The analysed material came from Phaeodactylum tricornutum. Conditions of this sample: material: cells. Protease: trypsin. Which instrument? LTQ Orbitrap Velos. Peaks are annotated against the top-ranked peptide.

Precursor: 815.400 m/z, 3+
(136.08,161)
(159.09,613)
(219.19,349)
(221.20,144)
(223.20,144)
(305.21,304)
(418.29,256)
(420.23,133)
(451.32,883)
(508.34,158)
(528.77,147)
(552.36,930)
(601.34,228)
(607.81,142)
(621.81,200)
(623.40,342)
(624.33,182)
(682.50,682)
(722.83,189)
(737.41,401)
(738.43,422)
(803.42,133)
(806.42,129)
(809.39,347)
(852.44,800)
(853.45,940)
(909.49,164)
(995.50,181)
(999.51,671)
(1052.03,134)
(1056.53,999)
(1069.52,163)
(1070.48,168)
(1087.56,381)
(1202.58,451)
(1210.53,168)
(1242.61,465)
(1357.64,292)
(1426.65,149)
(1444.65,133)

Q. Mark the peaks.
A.
mz,ion
451.32,y1 +K(itraq8)
552.36,y2 +T
623.40,y3 +A
738.43,y4 +D
853.45,y5 +D
1087.56,y7 +SF
1202.58,y8 +D
420.23,b1 +(itraq8)-N(deam)
624.33,b3 +GF
737.41,b4 +I
852.44,b5 +D
999.51,b6 +F
1056.53,b7 +G
1242.61,b8 +W
1357.64,b9 +D
1426.65,b10-H2O
809.39,parent-H2O 3+
159.09,imm(W)
305.21,tag ion

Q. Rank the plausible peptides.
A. (itraq8)-N(deam)GFIDFGWDSFDDATK(itraq8) (prob. 0.99)

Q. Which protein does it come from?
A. Protein fucoxanthin chlorophyll a/c protein (PTTT1_LOCUS50574, A0A8J9X892), residues 150 to 165.